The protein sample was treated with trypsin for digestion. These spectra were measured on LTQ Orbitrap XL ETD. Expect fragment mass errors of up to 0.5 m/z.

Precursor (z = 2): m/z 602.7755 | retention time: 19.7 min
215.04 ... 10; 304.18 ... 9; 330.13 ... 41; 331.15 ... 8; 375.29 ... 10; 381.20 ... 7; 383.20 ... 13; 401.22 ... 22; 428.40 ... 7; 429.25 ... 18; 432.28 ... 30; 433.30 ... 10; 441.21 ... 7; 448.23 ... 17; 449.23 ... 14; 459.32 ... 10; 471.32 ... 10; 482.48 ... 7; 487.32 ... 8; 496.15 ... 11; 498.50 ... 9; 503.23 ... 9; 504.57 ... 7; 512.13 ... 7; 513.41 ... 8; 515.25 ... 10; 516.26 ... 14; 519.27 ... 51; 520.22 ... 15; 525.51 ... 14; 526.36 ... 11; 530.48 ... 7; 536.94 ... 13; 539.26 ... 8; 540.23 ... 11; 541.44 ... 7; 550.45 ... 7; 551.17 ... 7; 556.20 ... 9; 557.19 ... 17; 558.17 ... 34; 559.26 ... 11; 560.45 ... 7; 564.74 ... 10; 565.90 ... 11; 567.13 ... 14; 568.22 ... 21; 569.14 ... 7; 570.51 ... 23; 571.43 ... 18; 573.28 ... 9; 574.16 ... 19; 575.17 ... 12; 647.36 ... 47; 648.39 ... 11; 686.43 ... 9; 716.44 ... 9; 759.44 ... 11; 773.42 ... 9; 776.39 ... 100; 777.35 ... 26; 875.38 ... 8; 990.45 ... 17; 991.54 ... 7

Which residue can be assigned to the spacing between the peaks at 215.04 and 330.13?
Here the gap is 115.09, a match for aspartate (D) with its residue mass of 115.03.

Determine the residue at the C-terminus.
Arginine, R.

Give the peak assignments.
304.18 y2 | 375.29 y3 | 432.28 y4 | 519.27 y5 | 647.36 y6 | 776.39 y7 | 875.38 y8 | 990.45 y9 | 215.04 b2 | 330.13 b3 | 429.25 b4 | 558.17 b5 | 686.43 b6 | 773.42 b7 | 540.23 b5-H2O | 401.22 a4 | 433.30 y4 M+1 | 520.22 y5 M+1 | 559.26 b5 M+1 | 648.39 y6 M+1 | 777.35 y7 M+1 | 991.54 y9 M+1

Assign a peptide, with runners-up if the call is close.
  VDDVEQSGAER | 99%

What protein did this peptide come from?
Retrotransposon hot spot (RHS) protein (TCDM_11175, V5B117), residues 375 to 385.